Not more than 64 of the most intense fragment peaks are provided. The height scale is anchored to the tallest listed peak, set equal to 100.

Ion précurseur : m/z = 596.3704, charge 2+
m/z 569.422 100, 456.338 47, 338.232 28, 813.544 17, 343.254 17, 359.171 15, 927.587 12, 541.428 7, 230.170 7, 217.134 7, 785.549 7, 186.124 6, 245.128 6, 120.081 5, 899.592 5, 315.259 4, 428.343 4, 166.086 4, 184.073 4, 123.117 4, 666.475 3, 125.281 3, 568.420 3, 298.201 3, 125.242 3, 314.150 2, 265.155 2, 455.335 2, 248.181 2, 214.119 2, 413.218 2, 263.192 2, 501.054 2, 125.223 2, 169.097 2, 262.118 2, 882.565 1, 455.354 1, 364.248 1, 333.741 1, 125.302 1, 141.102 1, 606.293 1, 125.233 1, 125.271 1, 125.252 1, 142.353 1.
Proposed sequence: [+229.1629]-LLLPFNVF, 0.99
Bond coverage: 7 of 7
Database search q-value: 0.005
Protein's organism: Gadus morhua
Precursor neutral mass: 1190.726 Da
Specificity: one end was not made by the enzyme
Order taken from the database: none
Peak assignments: 120.081 [imm(F)] | 166.086 [y1] | 186.124 [internal NV-CO] | 214.119 [internal NV] | 217.134 [internal PF-CO] | 230.170 [tag ion] | 245.128 [internal PF] | 262.118 [internal FN] | 265.155 [y2] | 315.259 [a1] | 343.254 [b1] | 359.171 [internal PFN] | 428.343 [a2] | 456.338 [b2] | 541.428 [a3] | 569.422 [b3] | 606.293 [y5-NH3] | 666.475 [b4] | 785.549 [a5] | 813.544 [b5] | 899.592 [a6] | 927.587 [b6]

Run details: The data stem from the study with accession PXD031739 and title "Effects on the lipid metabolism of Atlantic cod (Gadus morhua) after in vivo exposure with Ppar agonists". Sample from Gadus morhua. Sample conditions: material: liver. Protease for the digest: trypsin. Mass spectrometer: Q Exactive. Fragmentation method: HCD.